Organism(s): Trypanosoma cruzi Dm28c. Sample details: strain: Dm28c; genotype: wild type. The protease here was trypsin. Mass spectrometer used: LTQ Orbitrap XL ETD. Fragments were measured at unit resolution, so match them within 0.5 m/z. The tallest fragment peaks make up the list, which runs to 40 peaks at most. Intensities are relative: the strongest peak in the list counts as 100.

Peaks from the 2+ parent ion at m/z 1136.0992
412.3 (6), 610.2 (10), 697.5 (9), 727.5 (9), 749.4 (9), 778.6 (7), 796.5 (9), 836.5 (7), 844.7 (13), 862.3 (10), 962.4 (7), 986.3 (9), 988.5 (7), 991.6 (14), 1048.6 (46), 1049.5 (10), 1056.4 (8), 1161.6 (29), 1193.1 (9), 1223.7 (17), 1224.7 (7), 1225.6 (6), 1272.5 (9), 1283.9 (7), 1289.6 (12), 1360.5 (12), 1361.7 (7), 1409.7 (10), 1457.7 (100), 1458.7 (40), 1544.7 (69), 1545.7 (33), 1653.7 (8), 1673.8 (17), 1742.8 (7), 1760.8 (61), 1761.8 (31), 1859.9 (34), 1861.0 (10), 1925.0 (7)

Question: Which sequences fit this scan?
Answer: AAGVIVSESPAQLGELMAEAISK, high, 99%

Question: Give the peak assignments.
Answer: b5+ (412.3), b8+ (727.5), y7+ (749.4), b9-H2O+ (796.5), y8+ (862.3), y9+ (991.6), y10+ (1048.6), y10+ M+1 (1049.5), y11+ (1161.6), b13+ (1223.7), b13+ M+1 (1224.7), y12+ (1289.6), b15+ (1409.7), y14+ (1457.7), y14+ M+1 (1458.7), y15+ (1544.7), y15+ M+1 (1545.7), b17+ (1653.7), y16+ (1673.8), y17-H2O+ (1742.8), y17+ (1760.8), y17+ M+1 (1761.8), y18+ (1859.9), y18+ M+1 (1861.0), b20+ (1925.0)

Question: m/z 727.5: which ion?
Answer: The signal at m/z 727.5 is annotated b8+: the first 8 residues (AAGVIVSE), charge 1+.

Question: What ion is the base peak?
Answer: The ion at m/z 1457.7 is y14+, corresponding to the last 14 residues (PAQLGELMAEAISK), charge 1+.

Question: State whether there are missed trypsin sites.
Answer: No site was missed.

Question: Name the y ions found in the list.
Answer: y7, y8, y9, y10, y11, y12, y14, y15, y16, y17 and y18.